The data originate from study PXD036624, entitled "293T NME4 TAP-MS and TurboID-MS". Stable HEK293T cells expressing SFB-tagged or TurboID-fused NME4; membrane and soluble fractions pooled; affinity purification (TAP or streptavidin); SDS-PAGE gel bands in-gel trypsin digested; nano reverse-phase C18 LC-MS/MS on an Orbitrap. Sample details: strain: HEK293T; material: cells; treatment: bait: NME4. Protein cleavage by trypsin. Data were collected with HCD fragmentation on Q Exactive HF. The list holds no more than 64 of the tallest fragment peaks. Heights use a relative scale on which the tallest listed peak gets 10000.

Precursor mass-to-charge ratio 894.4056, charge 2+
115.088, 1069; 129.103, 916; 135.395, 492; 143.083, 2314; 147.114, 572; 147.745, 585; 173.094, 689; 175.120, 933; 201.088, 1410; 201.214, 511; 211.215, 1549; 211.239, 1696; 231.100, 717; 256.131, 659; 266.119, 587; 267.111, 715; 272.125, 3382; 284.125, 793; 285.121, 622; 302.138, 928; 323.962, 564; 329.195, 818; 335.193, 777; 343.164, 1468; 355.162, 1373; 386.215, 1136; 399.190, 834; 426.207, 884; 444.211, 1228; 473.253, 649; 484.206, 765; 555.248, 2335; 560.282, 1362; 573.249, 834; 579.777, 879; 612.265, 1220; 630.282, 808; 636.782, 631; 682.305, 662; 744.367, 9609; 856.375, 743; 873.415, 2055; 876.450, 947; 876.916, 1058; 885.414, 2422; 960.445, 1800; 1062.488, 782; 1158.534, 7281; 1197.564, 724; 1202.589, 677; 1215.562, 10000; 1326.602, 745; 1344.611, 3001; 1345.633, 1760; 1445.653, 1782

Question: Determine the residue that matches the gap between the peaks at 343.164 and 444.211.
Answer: The residue mass of threonine (T) is 101.048, which matches the gap of 101.047.

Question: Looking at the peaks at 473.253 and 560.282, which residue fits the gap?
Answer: Gap of 87.029 observed, consistent with residue mass 87.032 for serine (S).

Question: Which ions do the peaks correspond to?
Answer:
m/z 175.120: y1 +R
m/z 329.195: y3 +PG
m/z 386.215: y4 +G
m/z 473.253: y5 +S
m/z 560.282: y6 +S
m/z 744.367: y8 +PS
m/z 873.415: y9 +E
m/z 960.445: y10 +S
m/z 1158.534: y12 +PT
m/z 579.777: y12^2
m/z 1215.562: y13 +G
m/z 1344.611: y14 +E
m/z 1445.653: y15 +T
m/z 143.083: b2 +AA
m/z 272.125: b3 +E
m/z 343.164: b4 +A
m/z 444.211: b5 +T
m/z 573.249: b6 +E
m/z 630.282: b7 +G
m/z 856.375: y9-17
m/z 1197.564: y13-18
m/z 1326.602: y14-18
m/z 426.207: b5-18
m/z 555.248: b6-18
m/z 612.265: b7-18
m/z 115.088: a2
m/z 885.414: prec-18^2
m/z 173.094: AT internal
m/z 201.088: AE internal
m/z 231.100: TE internal
m/z 256.131: GPT internal
m/z 284.125: EGP internal
m/z 302.138: EAT internal

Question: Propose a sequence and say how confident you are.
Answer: AAEATEGPTSEPSSSGPGR - 99%

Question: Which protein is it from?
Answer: APC membrane recruitment protein 1 (AMER1, Q5JTC6), residues 33 to 51.